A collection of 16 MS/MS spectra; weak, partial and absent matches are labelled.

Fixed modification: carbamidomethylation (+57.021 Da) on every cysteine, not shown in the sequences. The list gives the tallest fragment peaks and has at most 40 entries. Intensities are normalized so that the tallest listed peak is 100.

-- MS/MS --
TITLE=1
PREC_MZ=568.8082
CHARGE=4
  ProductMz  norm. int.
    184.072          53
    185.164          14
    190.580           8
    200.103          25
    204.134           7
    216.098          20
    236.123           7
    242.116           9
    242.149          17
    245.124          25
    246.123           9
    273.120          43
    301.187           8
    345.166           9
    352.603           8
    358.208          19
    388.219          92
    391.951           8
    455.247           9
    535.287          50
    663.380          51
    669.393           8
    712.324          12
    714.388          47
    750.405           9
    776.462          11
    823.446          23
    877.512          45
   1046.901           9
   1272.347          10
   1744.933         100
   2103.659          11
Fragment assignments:
200.103  b3
204.134  y2
216.098  AGS internal
242.149  GAI internal
273.120  AGSG internal
388.219  y4
535.287  y5
663.380  y6
714.388  y14++
776.462  y7
823.446  y16++
877.512  y8
1744.933  y17
Shortlist:
* AAGSGAIVFAHGAEGVTIKFPSGK, probable, 90%
Backbone bonds with an ion: 10 of 23 | Precursor neutral mass: 2271.204 Da | Stretches of unproven order: A1-G3, S4-I7, F9-A10, H11-V16, P21-S22, G23-K24

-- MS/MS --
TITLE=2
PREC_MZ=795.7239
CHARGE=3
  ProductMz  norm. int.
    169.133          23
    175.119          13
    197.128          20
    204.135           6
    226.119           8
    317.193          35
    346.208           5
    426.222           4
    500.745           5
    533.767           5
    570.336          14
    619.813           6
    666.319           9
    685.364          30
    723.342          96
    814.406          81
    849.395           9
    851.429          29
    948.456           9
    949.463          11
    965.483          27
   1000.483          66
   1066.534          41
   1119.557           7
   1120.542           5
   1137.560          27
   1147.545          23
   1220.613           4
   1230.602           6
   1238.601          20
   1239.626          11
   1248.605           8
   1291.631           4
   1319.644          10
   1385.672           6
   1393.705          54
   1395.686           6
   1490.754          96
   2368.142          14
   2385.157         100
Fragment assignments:
175.119  y1
317.193  y3
426.222  y8++
500.745  b8++
533.767  y10++
570.336  b5
619.813  y12++
666.319  y6
685.364  b6
723.342  y7
814.406  b7
851.429  y8
948.456  y9-NH3
949.463  y9-NH3 13C
965.483  y9
1000.483  b8
1066.534  y10
1119.557  y11-H2O
1120.542  y11-NH3
1137.560  y11
1147.545  b9
1220.613  y12-H2O
1230.602  b10-H2O
1238.601  y12
1248.605  b10
1319.644  b11
1385.672  y13
2385.157  precursor
Shortlist:
* RQSVVDEWFTATNKGSFDAAR, secure, 99%
Backbone bonds with an ion: 13 of 20 | Precursor neutral mass: 2384.150 Da | Stretches of unproven order: R1-V5, S16-D18

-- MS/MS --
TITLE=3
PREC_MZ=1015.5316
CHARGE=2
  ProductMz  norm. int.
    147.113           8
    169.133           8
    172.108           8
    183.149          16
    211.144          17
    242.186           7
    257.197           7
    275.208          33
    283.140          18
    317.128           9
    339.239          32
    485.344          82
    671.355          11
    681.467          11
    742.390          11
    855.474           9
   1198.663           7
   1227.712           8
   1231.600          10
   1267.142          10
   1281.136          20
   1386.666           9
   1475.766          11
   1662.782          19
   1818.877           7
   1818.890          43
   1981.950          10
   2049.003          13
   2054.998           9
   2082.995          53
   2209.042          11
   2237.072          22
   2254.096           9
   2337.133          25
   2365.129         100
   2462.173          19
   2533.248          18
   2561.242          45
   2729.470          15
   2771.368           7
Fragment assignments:
147.113  y1
1198.663  y11
1386.666  b12
Shortlist:
* RDQAVFDPTVQELLEAAK, uncertain, 60%
* other, uncertain, 40%
Precursor neutral mass: 2029.049 Da

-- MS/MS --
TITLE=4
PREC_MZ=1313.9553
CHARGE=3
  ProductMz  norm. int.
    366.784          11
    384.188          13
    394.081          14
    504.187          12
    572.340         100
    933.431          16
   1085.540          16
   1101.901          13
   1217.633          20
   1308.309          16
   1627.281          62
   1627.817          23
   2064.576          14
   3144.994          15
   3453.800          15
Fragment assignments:
572.340  y5
1217.633  y10
1627.281  y32++
Shortlist:
* MSFSFSPAGAAGEQTSGEISTDTGGIHVLMNWTPSQLK, uncertain, 60%
* other, uncertain, 40%
Precursor neutral mass: 3938.844 Da

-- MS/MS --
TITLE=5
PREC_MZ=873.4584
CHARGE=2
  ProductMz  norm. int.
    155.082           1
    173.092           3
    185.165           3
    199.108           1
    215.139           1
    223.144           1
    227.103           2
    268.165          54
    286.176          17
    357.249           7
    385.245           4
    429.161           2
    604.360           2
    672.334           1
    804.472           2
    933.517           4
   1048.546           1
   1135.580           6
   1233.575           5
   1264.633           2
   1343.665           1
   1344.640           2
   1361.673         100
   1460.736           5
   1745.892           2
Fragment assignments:
155.082  b2-H2O
173.092  b2
199.108  PE-CO internal
215.139  TL internal
227.103  PE internal
268.165  b3-H2O
286.176  b3
357.249  a4
385.245  b4
429.161  PESD internal
604.360  y5
672.334  y12-H2O++
804.472  y7
933.517  y8
1048.546  y9
1135.580  y10
1343.665  y12-H2O
1344.640  y12-NH3
1361.673  y12
1460.736  y13
Shortlist:
* ATLVPESDESLGMLRK, secure, 99%
Backbone bonds with an ion: 8 of 15 | Precursor neutral mass: 1744.902 Da | Stretches of unproven order: A1-T2, P5-E6, S10-L11, G12-K16

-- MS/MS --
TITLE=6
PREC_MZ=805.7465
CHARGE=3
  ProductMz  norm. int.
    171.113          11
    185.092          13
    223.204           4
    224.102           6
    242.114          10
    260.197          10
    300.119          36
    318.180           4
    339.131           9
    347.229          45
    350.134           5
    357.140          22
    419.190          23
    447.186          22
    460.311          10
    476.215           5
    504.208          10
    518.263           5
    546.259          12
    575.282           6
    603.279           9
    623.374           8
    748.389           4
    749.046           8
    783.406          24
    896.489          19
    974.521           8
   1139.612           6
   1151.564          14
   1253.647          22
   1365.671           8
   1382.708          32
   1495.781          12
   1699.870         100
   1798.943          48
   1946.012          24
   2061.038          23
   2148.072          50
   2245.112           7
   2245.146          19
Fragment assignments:
171.113  b2
185.092  PS internal
224.102  GPS-H2O internal
242.114  GPS internal
260.197  y2
300.119  PSD internal
318.180  GFL internal
347.229  y3
350.134  SDF internal
357.140  GPSD internal
419.190  DFVG internal
447.186  PSDF internal
460.311  y4
546.259  PSDFV internal
603.279  PSDFVG internal
623.374  y5
748.389  y12++
749.046  y19+++
783.406  y6
896.489  y7
1139.612  y9
1151.564  y20++
1253.647  y10
1365.671  y11-NH3
1382.708  y11
1495.781  y12
1699.870  y14
1798.943  y15
1946.012  y16
2061.038  y17
2148.072  y18
2245.112  y19
Shortlist:
* IGPSDFVGFLENDKICYISIK, secure, 99%
Backbone bonds with an ion: 17 of 20 | Precursor neutral mass: 2414.218 Da | Stretches of unproven order: G8-F9, D13-K14, I20-K21

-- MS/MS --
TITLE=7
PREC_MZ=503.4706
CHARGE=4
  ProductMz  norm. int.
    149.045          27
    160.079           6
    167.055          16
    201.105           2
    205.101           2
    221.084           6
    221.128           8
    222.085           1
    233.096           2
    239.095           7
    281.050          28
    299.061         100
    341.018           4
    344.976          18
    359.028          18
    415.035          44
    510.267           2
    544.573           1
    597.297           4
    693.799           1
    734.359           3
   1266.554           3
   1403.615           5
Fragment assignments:
205.101  a2
233.096  b2
510.267  y4
544.573  y14+++
597.297  y5
693.799  y12-NH3++
734.359  y6
1266.554  y11
1403.615  y12
Shortlist:
* MTFPMHGSCIDHSSFTR, probable, 90%
Backbone bonds with an ion: 7 of 16 | Precursor neutral mass: 2009.853 Da | Stretches of unproven order: M1-T2, P4-M5, G7-D11, S14-R17

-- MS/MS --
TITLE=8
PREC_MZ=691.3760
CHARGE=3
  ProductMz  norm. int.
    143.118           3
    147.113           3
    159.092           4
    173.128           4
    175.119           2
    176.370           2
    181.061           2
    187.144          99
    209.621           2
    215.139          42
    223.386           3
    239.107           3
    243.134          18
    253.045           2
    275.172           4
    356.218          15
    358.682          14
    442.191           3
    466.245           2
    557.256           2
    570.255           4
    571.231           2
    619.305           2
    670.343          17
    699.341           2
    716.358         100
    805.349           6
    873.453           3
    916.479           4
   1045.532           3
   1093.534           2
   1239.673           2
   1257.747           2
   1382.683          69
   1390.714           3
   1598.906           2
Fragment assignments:
147.113  y1
187.144  a2
215.139  b2
243.134  LE internal
275.172  y2
356.218  ILE internal
358.682  y6++
442.191  PNTE internal
570.255  PNTEQ internal
619.305  y5
716.358  y6
916.479  y8
1239.673  b11-H2O
Shortlist:
* TILELIKESETVPNTEQK, probable, 90%
Backbone bonds with an ion: 6 of 17 | Precursor neutral mass: 2071.106 Da | Stretches of unproven order: T1-I2, L3-E10, T11-V12, N14-E16

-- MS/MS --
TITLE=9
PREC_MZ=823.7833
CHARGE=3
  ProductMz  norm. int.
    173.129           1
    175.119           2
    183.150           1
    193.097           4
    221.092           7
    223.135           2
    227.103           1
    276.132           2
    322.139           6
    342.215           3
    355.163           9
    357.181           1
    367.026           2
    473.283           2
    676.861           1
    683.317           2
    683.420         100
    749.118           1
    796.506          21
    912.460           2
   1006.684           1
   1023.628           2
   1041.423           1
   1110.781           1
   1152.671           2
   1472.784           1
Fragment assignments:
175.119  y1
193.097  a2
221.092  b2
227.103  PE internal
322.139  b3
342.215  y6++
355.163  PEQ internal
473.283  y4
683.420  y6
796.506  y7
1023.628  y9
1152.671  y10
Shortlist:
* GYTPEQLQSLSIENLLPLLNAR, probable, 90%
Backbone bonds with an ion: 8 of 21 | Precursor neutral mass: 2468.328 Da | Stretches of unproven order: G1-Y2, P4-I12, N14-L15, P17-L18, L19-A21

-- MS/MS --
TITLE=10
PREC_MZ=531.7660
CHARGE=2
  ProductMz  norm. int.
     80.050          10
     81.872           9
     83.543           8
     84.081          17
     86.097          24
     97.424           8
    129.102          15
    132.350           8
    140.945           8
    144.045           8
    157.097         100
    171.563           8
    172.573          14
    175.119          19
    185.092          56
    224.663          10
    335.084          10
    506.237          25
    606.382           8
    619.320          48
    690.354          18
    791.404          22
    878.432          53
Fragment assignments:
86.097  imm. L/I
157.097  a2
175.119  y1
185.092  b2
506.237  y4
619.320  y5
690.354  y6
791.404  y7
878.432  y8
Shortlist:
* SPSTALEAMR, secure, 99%
Backbone bonds with an ion: 6 of 9 | Precursor neutral mass: 1061.517 Da | Stretches of unproven order: S1-P2, E7-M9

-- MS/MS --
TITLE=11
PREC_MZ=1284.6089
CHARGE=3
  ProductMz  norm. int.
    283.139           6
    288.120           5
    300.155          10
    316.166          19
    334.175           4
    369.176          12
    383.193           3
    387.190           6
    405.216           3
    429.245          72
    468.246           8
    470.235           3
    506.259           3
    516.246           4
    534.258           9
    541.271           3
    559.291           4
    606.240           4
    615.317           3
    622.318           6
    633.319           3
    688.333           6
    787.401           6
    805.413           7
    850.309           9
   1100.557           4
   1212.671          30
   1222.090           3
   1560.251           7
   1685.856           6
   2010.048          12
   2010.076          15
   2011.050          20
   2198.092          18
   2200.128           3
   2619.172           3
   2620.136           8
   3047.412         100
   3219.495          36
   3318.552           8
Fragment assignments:
283.139  PGQ internal
300.155  VAE internal
316.166  b3-H2O
334.175  b3
387.190  SVAE internal
405.216  b4
429.245  y4
506.259  a5
516.246  b5-H2O
534.258  b5
541.271  y5-NH3
606.240  PETYD internal
615.317  b6-H2O
633.319  b6
787.401  b8-H2O
805.413  b8
1212.671  y11
1685.856  y16
2010.048  y19
2011.050  y19 13C
2198.092  y21
3047.412  y28
3219.495  y30
3318.552  y31
Shortlist:
* FSVAEVTAPETYDEDGMPVQGGLMDNRLGTLEPGQK, probable, 90%
Backbone bonds with an ion: 10 of 35 | Precursor neutral mass: 3850.805 Da | Stretches of unproven order: F1-V3, T7-A8, P9-D15, G16-M17, P18-Q20, G21-D25, N26-E32, P33-K36

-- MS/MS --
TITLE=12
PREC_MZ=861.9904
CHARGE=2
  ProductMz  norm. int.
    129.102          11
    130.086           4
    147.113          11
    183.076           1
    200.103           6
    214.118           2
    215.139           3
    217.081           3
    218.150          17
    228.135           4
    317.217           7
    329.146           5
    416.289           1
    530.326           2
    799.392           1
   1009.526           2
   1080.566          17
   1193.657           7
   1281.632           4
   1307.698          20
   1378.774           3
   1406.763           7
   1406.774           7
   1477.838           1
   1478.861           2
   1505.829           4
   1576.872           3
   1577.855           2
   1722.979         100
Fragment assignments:
129.102  y1-H2O
130.086  y1-NH3
147.113  y1
214.118  NV internal
217.081  b2
218.150  y2
228.135  IN internal
317.217  y3
416.289  y4
530.326  y5
799.392  b7
1009.526  b9
1080.566  b10
1193.657  b11
1307.698  b12
1378.774  a13
1406.763  b13
1477.838  a14
1505.829  b14
1576.872  b15
1722.979  precursor
Shortlist:
* SEESPRLPLAINVVAK, secure, 99%
Backbone bonds with an ion: 9 of 15 | Precursor neutral mass: 1721.966 Da | Stretches of unproven order: S1-E2, E3-L7, P8-L9

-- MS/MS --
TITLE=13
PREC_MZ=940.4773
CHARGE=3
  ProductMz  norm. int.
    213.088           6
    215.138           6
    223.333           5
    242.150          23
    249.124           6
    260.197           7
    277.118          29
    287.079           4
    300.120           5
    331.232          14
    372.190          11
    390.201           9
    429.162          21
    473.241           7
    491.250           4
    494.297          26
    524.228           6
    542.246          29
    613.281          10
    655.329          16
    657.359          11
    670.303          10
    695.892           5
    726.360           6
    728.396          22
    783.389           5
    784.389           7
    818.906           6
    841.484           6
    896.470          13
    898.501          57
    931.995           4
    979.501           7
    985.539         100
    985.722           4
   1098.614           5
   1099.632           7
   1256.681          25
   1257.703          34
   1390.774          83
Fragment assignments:
213.088  PD internal
215.138  IT internal
242.150  b3
260.197  y2
300.120  PDS internal
331.232  y3
429.162  PDSE internal
494.297  y4
542.246  PDSEI internal
655.329  PDSEII internal
657.359  y5
670.303  b7
728.396  y6
783.389  b8
841.484  y7
896.470  b9
898.501  y8
979.501  b10-H2O
985.539  y9
1098.614  y10
1256.681  y12
Shortlist:
* GIAPDSEIITYCGSVGTLSGLAYYALK, secure, 99%
Backbone bonds with an ion: 14 of 26 | Precursor neutral mass: 2818.410 Da | Stretches of unproven order: G1-A3, P4-E7, T10-V15, G16-T17, L26-K27

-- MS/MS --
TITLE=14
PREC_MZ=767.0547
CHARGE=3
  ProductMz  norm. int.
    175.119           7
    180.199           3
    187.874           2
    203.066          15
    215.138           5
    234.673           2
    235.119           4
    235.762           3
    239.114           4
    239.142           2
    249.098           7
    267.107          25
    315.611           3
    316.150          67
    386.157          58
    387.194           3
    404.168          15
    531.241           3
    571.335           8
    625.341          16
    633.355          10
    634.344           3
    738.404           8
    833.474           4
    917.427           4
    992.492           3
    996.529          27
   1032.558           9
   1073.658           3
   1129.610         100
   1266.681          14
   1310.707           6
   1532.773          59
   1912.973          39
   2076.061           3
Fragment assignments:
203.066  b2
316.150  b3
387.194  b4
633.355  y6
833.474  y8
992.492  y19++
996.529  y9
1310.707  y12
1912.973  y18
Shortlist:
* SDLAPSGPTYSNIYTVSAAKEK, probable, 90%
Backbone bonds with an ion: 7 of 21 | Precursor neutral mass: 2298.142 Da | Stretches of unproven order: S1-D2, P5-Y10, S11-I13, T15-V16, S17-K22

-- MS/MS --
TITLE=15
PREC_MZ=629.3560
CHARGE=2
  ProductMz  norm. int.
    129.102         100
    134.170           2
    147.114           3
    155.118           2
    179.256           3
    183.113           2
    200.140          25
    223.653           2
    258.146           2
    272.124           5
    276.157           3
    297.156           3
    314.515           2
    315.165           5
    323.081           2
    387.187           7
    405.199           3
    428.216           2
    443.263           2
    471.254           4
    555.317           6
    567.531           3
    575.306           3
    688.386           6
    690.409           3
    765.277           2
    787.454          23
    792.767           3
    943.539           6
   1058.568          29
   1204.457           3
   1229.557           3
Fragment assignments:
129.102  y1-H2O
147.114  y1
183.113  b2-NH3
200.140  b2
258.146  y2-H2O
272.124  DGV internal
276.157  y2
297.156  b3-H2O
315.165  b3
387.187  y3-H2O
405.199  y3
443.263  a5
471.254  b5
575.306  y5
688.386  y6
787.454  y7
943.539  y9
1058.568  y10
Shortlist:
* AKDGVVLAVEEK, secure, 99%
Backbone bonds with an ion: 8 of 11 | Precursor neutral mass: 1256.697 Da | Stretches of unproven order: A1-K2, G4-V5, A8-V9

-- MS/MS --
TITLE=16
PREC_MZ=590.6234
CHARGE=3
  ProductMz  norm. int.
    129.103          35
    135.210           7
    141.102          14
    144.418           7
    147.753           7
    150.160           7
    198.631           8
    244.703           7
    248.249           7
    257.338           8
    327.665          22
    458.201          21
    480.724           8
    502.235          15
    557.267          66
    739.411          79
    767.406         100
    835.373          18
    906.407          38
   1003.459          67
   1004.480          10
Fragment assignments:
129.103  y1-H2O
327.665  b6++
458.201  DRDA internal
502.235  y9++
557.267  b5
739.411  a7
767.406  b7
835.373  y7
906.407  y8
1003.459  y9
Shortlist:
* VDRDAPIPAEEEATEK, probable, 90%
Backbone bonds with an ion: 5 of 15 | Precursor neutral mass: 1768.848 Da | Stretches of unproven order: V1-A5, E10-K16

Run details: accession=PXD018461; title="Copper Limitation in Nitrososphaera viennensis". The analysed material came from Nitrososphaera viennensis EN76. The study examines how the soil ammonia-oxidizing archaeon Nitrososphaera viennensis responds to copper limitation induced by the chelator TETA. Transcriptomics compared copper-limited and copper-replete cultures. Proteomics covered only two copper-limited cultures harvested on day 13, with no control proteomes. Digested with trypsin. The instrument was Q Exactive Plus. Peaks come from MaxQuant's processed lists, in which most multiply charged fragments are given as 1+.